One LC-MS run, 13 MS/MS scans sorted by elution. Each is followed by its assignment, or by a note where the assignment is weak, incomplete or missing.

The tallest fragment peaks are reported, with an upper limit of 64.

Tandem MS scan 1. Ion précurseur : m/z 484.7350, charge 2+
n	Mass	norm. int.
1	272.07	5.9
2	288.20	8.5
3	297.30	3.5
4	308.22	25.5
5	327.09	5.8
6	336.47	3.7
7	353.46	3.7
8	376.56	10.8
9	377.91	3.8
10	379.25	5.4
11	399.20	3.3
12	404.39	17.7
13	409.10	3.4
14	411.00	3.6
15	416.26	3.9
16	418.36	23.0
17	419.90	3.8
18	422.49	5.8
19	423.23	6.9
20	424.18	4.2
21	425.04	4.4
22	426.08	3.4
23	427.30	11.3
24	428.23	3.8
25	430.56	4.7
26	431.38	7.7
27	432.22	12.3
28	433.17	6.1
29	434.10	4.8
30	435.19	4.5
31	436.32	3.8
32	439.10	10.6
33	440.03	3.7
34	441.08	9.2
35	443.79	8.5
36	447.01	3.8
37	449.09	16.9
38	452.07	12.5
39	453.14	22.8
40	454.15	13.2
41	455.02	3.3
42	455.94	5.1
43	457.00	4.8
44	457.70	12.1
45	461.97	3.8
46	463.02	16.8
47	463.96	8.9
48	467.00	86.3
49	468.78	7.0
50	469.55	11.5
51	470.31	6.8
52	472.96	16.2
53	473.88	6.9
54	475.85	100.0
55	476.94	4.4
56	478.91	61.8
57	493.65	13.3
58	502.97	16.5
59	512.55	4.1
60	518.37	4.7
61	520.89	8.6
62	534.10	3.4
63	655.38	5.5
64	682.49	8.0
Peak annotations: none made
Hits: no peptide assigned
Neutral mass: 967.455 Da

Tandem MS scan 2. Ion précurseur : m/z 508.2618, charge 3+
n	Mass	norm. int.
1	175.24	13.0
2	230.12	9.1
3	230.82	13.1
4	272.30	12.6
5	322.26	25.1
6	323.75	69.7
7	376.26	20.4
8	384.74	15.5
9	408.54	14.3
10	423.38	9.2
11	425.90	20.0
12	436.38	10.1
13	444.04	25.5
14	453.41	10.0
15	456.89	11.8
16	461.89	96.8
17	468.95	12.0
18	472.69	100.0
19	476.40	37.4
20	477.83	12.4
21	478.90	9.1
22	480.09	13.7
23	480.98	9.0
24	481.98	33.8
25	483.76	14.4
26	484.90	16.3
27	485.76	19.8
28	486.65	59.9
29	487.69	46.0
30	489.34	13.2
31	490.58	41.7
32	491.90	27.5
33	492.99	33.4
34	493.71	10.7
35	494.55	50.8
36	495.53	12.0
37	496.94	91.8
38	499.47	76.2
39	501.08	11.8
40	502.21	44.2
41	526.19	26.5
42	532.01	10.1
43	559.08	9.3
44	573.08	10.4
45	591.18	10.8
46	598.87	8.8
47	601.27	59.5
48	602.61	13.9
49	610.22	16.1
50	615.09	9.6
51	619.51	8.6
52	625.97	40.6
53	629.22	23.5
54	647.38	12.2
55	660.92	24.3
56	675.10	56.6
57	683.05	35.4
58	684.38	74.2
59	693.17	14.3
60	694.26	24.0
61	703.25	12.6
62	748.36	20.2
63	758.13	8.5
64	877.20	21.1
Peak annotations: y(1) (175.24), y(3)^2+ (230.82), y(5)^2+ (323.75), y(7)^2+ (461.89), parent-H2O^3+ (502.21), y(8)^2+ (526.19), b(3) (601.27), b(8)^2+ (610.22), b(9)^2+ (675.10), b(4) (748.36)
Hits: {"(tmt)-LEEFEGERER": "secure"}
Explained intensity: 24%; Neutral mass: 1521.764 Da; Order not shown by the fragments: L1-E2, G6-E7

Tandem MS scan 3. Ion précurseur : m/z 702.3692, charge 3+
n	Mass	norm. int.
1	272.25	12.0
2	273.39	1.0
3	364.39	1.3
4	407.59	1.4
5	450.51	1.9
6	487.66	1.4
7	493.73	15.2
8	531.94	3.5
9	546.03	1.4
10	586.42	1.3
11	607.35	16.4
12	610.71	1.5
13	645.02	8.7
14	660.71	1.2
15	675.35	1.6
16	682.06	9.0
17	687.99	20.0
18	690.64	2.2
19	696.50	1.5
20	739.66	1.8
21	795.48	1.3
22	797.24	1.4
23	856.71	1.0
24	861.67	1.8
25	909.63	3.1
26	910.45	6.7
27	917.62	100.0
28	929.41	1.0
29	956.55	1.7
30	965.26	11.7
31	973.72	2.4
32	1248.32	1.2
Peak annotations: y(2) (272.25), y(5) (645.02), b(13)^2+ (917.62)
Hits: {"(tmt)-DAVAPGEYK(tmt)AEEDPR": "probable"}
Explained intensity: 51%; Neutral mass: 2104.086 Da; Order not shown by the fragments: D1-A10, E11-D13, P14-R15

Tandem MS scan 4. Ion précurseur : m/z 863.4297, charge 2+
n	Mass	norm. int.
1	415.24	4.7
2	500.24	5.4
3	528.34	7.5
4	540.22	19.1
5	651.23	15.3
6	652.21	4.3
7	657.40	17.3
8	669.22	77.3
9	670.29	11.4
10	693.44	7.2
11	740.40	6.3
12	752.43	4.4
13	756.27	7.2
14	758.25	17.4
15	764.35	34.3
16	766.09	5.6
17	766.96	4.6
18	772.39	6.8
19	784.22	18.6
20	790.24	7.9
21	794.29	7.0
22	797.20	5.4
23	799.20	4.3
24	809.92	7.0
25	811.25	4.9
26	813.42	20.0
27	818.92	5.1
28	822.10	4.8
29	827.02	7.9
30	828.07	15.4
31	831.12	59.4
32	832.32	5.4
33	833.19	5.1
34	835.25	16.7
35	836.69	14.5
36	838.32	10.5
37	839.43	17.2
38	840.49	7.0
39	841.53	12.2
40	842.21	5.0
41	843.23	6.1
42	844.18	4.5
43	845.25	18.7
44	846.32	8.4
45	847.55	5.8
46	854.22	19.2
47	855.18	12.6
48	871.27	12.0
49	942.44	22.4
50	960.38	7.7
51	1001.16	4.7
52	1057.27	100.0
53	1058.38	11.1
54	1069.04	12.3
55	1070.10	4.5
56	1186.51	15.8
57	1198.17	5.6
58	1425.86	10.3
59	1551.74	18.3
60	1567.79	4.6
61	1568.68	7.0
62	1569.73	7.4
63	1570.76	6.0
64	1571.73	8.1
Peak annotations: none made
Hits: unidentified
Neutral mass: 1724.845 Da

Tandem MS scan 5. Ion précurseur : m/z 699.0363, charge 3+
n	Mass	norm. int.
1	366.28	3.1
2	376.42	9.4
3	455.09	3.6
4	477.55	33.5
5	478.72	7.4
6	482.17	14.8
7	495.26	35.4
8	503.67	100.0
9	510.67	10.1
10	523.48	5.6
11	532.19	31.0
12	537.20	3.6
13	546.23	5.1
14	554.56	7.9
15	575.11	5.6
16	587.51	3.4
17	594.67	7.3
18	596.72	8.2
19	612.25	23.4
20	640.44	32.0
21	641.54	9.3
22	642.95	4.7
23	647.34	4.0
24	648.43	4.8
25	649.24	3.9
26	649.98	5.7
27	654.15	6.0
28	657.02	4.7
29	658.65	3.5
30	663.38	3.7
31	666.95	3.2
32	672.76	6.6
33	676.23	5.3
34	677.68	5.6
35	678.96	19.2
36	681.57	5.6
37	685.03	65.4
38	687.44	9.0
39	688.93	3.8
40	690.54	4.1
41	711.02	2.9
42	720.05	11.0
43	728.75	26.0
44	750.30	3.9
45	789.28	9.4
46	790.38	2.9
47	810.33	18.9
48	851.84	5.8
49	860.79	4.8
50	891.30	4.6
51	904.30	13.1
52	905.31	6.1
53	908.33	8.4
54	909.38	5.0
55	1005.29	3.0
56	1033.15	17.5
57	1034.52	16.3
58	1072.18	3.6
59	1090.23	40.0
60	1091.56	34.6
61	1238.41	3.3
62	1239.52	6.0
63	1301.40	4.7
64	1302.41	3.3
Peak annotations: none made
Hits: none found
Neutral mass: 2094.087 Da

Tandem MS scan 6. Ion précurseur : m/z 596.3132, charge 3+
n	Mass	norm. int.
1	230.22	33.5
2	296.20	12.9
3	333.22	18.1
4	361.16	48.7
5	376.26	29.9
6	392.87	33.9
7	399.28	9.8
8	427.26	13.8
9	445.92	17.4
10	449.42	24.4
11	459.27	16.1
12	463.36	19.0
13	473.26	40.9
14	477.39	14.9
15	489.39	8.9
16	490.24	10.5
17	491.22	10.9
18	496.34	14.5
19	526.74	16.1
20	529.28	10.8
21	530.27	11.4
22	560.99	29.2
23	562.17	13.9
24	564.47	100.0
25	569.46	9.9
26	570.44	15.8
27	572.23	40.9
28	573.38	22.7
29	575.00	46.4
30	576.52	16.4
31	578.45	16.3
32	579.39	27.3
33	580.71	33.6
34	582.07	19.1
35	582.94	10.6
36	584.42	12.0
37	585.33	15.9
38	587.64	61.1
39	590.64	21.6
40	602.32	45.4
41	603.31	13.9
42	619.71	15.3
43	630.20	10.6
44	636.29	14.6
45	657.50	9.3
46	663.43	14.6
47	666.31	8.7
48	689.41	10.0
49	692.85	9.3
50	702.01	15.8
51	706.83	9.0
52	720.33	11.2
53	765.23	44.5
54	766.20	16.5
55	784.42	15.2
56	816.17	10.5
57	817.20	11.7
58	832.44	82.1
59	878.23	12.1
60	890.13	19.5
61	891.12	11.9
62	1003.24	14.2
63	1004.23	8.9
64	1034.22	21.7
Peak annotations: a(1) (333.22), b(1) (361.16), y(1) (376.26), y(5)^2+ (392.87), b(6)^2+ (445.92), y(6)^2+ (449.42), y(2) (463.36), y(8)^2+ (579.39), b(4) (630.20), y(5) (784.42)
Hits: {"(tmt)-MGPDMELPSHSK(tmt)": "probable"}
Explained intensity: 18%; Neutral mass: 1785.918 Da; Order not shown by the fragments: G2-D4, M5-E6, P8-H10

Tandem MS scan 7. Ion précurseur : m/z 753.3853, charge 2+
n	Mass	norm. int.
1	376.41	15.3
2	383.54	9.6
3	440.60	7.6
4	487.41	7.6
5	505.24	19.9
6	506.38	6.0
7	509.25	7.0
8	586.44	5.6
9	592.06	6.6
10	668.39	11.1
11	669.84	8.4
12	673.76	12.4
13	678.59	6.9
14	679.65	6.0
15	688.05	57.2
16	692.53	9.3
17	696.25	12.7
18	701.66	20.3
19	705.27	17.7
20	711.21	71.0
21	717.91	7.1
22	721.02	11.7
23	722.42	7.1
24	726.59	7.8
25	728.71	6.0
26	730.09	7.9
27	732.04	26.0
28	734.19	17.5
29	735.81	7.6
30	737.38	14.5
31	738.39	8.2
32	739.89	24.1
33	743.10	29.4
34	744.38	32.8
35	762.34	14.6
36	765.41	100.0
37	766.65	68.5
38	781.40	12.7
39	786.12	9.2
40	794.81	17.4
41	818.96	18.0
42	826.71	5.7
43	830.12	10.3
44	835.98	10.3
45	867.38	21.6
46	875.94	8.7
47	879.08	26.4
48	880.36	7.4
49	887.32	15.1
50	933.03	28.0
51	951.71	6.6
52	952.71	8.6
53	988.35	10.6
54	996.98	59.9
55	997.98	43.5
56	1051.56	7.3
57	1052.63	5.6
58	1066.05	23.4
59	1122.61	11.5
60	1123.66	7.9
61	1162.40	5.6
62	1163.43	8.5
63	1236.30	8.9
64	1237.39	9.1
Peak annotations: none made
Hits: no reliable match
Neutral mass: 1504.756 Da

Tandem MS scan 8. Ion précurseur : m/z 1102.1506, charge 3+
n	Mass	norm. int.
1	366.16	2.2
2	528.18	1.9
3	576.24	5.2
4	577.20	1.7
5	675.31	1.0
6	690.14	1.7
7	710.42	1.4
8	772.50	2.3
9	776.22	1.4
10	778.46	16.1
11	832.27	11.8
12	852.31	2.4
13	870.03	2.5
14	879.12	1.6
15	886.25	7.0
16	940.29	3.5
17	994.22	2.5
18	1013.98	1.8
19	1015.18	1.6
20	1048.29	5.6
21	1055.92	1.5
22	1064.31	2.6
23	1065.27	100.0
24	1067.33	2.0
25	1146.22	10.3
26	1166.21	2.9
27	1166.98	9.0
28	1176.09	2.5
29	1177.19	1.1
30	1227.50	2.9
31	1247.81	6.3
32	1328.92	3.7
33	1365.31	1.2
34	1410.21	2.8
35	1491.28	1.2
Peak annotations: none made
Hits: unidentified
Neutral mass: 3303.430 Da

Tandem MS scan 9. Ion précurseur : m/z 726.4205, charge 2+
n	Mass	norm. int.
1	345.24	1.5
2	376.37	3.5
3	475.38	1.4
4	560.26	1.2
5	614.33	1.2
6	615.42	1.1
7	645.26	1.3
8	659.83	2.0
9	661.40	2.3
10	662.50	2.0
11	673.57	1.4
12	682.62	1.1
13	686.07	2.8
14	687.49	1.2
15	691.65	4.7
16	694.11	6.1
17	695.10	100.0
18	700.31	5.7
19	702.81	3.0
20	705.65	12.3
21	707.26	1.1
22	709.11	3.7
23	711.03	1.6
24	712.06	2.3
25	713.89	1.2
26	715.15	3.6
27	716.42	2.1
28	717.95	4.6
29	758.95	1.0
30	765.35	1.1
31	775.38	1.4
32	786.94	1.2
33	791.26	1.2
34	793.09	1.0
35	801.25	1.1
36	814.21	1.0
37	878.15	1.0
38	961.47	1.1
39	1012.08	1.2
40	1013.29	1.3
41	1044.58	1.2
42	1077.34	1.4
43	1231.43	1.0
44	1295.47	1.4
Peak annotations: y(1) (376.37), y(4) (661.40)
Hits: {"(tmt)-DM(ox)WLSVVK(tmt)": "favoured", "(tmt)-C(cam)ISNSSVVK(tmt)": "outside chance"}
Neutral mass: 1450.826 Da

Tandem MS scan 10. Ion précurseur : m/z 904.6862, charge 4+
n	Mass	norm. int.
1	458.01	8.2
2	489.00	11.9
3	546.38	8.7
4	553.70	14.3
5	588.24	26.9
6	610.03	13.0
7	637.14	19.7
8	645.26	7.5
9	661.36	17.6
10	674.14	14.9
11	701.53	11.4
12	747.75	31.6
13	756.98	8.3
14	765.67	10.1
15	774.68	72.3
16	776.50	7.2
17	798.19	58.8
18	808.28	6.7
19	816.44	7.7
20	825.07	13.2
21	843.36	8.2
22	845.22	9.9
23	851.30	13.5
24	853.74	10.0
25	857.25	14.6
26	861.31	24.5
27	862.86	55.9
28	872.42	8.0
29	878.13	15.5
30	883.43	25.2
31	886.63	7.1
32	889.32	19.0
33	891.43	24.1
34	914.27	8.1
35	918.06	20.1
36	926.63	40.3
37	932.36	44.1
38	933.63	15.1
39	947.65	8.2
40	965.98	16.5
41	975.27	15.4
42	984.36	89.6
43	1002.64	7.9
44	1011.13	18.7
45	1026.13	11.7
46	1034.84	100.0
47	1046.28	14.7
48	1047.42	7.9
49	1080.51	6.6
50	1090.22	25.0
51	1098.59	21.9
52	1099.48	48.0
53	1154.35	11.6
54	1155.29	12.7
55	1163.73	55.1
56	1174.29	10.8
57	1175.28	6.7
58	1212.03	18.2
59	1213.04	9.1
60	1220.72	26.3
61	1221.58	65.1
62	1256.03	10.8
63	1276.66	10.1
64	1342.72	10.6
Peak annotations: none made
Hits: unassigned
Neutral mass: 3614.716 Da

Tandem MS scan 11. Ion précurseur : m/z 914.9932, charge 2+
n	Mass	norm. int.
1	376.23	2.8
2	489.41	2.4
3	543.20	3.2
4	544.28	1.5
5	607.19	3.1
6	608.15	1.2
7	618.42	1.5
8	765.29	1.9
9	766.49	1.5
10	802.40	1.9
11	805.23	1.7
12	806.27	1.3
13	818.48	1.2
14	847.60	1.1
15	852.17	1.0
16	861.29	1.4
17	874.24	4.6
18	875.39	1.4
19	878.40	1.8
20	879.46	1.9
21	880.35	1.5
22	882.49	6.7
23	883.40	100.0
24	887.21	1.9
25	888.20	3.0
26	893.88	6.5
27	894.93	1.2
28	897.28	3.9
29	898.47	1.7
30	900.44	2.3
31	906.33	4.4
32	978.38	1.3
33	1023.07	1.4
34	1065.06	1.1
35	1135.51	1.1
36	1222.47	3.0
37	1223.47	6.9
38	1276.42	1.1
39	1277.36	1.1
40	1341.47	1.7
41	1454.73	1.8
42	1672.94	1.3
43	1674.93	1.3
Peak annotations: y(1) (376.23), b(3) (607.19), b(3) isotope (608.15), y(9) (1222.47)
Hits: {"(tmt)-DM(ox)DSGTVLFEIK(tmt)": "probable"}
Explained intensity: 5%; Neutral mass: 1827.972 Da; Order not shown by the fragments: D1-D3, S4-I11

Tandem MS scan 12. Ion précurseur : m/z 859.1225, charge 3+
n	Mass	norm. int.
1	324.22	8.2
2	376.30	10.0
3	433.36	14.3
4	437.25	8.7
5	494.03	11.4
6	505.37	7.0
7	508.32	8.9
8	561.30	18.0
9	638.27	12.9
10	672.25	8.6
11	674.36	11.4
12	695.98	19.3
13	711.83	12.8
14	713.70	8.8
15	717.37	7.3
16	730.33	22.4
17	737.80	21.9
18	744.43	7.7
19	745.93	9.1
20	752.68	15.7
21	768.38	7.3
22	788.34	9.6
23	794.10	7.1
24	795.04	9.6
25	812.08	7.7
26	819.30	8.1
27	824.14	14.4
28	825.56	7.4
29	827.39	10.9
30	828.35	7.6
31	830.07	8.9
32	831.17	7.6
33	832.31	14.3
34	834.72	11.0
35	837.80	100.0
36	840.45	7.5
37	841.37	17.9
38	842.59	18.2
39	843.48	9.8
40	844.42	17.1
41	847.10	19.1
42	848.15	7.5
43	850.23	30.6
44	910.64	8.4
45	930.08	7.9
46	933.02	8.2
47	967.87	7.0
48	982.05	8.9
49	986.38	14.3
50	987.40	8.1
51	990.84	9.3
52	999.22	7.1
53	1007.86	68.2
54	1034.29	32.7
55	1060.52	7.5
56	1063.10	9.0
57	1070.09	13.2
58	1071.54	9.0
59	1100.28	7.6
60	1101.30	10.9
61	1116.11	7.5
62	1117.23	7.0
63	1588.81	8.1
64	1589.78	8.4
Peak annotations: none made
Hits: no peptide assigned
Neutral mass: 2574.346 Da

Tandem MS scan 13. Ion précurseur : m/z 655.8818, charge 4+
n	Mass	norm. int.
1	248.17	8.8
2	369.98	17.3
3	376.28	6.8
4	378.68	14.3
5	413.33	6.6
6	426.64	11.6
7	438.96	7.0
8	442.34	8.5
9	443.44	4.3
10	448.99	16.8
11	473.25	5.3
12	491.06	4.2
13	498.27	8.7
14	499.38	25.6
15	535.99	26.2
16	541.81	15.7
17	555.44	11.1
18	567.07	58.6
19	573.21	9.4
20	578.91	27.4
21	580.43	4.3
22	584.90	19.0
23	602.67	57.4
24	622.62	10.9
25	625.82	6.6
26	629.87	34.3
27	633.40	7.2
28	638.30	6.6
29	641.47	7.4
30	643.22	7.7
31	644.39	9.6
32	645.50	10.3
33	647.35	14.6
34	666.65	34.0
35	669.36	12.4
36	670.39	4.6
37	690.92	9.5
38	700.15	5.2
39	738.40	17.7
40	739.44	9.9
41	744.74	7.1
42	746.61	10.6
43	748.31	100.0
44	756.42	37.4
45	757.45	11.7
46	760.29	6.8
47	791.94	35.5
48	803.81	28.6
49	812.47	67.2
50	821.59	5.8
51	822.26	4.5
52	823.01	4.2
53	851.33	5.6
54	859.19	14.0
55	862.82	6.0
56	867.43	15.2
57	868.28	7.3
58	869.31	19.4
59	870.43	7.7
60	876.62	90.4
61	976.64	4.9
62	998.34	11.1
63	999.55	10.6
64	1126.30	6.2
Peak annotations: y(1) (376.28), y(4)^2+ (378.68), b(2) (442.34), y(2)-H2O (473.25), b(3) (555.44), y(4)-H2O (738.40), y(4) (756.42), y(4) isotope (757.45), y(18)^3+ (760.29), y(12)^2+ (791.94), y(6)-NH3 (867.43), y(6)-NH3 isotope (868.28), b(13)^2+ (869.31)
Hits: {"(tmt)-LVLLALWVWPSTQAGHQDK(tmt)": "uncertain"}
Neutral mass: 2619.498 Da

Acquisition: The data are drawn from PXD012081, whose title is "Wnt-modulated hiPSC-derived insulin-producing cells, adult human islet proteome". Taxonomy: Homo sapiens. The study tests whether modulating Wnt signalling (WNT3A, WNT4, WNT5A, WNT5B, WNT5A plus WNT5B, or the tankyrase inhibitor G007-LK) helps hiPSC-derived stage 7 insulin-producing cells mature toward adult human islets. Cells from three hiPSC lines at stages S6, S7 day 7, S7 day 14 and Wnt-modulated S7 cells, together with pooled adult human islets, were compared by TMT 11-plex global proteomics. Each LC-MS run is one basic-pH fraction of a multiplexed pool, so each run holds all conditions. Cells and islets lysed, FASP digestion, TMT 11-plex labelling, offline basic pH reversed-phase fractionation into 12 fractions; nanoLC (Accucore C18, 2.5 h gradient) on Orbitrap Fusion with multi-notch SPS-MS3 quantification. The sample: run type: fraction series; material: hiPSC-derived pancreatic endocrine cells and adult pancreatic islets (mixed in TMT pool); extract: basic pH reversed-phase peptide fraction. Digestion: trypsin. Fragment spectra were generated by CID and measured on Orbitrap Fusion. The fragment scans are low resolution (about ±0.5 m/z).